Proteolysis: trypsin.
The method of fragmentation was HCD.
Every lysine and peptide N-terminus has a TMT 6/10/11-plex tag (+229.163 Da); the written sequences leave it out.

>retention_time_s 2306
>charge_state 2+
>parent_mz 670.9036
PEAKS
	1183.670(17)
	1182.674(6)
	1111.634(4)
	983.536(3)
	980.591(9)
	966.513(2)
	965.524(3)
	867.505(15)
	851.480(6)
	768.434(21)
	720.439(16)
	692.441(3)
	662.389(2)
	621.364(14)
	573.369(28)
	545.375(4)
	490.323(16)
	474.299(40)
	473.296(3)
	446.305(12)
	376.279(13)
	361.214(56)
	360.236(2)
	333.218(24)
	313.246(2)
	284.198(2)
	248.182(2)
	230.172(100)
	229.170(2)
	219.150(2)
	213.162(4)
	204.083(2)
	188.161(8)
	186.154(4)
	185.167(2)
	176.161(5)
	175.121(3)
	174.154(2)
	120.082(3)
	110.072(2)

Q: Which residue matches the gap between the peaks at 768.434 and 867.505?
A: The residue matching the gap of 99.071 is valine (V), residue mass 99.068.

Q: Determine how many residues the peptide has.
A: The peptide has 7 residues.

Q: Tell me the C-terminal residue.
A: K = lysine.

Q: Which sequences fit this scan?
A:
1) MIVFMNK: 0.99

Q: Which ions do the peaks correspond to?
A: 376.279 (y1); 490.323 (y2); 621.364 (y3); 768.434 (y4); 867.505 (y5); 980.591 (y6); 361.214 (b1); 474.299 (b2); 573.369 (b3); 720.439 (b4); 851.480 (b5); 965.524 (b6); 473.296 (y2-NH3); 333.218 (a1); 446.305 (a2); 545.375 (a3); 692.441 (a4); 662.389 (parent-NH3++); 185.167 (internal IV-CO); 213.162 (internal IV); 120.082 (imm F); 230.172 (intact tag)

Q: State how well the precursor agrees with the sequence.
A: The theoretical value, m/z 670.8954, yields a relative error of +12.3 ppm.